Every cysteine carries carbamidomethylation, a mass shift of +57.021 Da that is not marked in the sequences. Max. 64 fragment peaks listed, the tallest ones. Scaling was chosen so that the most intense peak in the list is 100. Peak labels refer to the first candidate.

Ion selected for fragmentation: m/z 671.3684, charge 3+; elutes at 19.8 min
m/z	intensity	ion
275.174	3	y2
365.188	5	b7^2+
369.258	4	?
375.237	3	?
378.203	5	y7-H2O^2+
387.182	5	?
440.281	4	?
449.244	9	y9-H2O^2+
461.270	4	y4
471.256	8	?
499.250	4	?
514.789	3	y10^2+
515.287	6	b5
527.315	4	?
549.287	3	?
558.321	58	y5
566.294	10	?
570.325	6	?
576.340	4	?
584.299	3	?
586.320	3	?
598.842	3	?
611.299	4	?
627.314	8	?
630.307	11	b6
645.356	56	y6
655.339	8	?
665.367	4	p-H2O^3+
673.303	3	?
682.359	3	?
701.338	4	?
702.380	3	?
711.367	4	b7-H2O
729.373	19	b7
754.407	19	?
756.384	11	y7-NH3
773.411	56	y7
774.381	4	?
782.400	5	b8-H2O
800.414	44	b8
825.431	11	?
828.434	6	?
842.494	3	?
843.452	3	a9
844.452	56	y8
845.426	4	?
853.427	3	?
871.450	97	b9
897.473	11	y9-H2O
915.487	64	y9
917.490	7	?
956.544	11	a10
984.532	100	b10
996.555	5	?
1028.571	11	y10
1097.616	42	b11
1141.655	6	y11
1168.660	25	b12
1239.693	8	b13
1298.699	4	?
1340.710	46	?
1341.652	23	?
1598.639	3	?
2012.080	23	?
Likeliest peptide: KDVTADVAALLAAQSPSVQK (confidence 99%)
Theoretical neutral mass: 2011.0950 Da
Precursor mass error: -5.8 ppm
Explained intensity: 74%

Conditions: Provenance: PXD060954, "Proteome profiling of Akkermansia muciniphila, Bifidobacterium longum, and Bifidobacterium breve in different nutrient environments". The sample is from Akkermansia muciniphila ATCC BAA-835. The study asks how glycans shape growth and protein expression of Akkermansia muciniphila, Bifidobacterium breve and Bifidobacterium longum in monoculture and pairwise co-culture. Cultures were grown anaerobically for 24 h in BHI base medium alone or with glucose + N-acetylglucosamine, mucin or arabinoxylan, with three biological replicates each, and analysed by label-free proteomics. Sample conditions: strain: ATCC BAA-835; treatment: monoculture; medium: BHI base medium; material: cell pellet; time: 24 h. Protease used: trypsin. Acquisition instrument: timsTOF Pro.